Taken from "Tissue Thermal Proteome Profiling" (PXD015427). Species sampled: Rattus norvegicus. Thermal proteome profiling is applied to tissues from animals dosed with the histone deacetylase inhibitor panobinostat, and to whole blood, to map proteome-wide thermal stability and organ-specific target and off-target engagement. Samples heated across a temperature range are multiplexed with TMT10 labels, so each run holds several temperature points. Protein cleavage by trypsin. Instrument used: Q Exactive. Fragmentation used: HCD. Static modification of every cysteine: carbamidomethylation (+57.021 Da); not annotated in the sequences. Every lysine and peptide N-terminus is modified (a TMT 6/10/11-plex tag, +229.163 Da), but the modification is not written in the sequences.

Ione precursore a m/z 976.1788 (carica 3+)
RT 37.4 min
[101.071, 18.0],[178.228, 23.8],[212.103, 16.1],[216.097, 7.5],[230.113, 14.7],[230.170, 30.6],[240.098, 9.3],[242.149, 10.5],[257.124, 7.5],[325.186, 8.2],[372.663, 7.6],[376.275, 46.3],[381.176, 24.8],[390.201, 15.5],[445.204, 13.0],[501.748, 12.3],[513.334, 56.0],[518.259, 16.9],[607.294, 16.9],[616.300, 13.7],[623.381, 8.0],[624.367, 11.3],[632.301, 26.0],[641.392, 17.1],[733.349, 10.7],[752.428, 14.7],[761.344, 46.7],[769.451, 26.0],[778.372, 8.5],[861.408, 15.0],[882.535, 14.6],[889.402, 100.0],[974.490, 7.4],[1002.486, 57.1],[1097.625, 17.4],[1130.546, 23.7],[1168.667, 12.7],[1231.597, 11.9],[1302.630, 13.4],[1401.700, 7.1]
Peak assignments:
  376.275 y1+ +K
  513.334 y2+ +H
  641.392 y3+ +Q
  769.451 y4+ +Q
  882.535 y5+ +I
  1097.625 y7+ +SQ
  1168.667 y8+ +A
  390.201 b1+ +C
  518.259 b2+ +Q
  632.301 b3+ +N
  761.344 b4+ +E
  889.402 b5+ +Q
  1002.486 b6+ +L
  1130.546 b7+ +Q
  1231.597 b8+ +T
  1302.630 b9+ +A
  1401.700 b10+ +V
  623.381 y3-H2O+
  624.367 y3-NH3+
  752.428 y4-NH3+
  733.349 a4+
  861.408 a5+
  974.490 a6+
  212.103 internal QT-H2O
  216.097 internal SQ
  230.113 internal QT
  242.149 internal QL
  257.124 internal QQ
  101.071 imm Q
  230.170 whole tag
Best match: CQNEQLQTAVTQQASQIQQHK
Certainty: 99%
Modifications: only the fixed ones
Chemical formula: C116[13C]8H206N36[15N]2O41S
Calculated mass: 2925.5132 Da
Intensity explained: 83%
Protein match: General vesicular transport factor p115 (Uso1, P41542)
Neutral mass: 2925.515 Da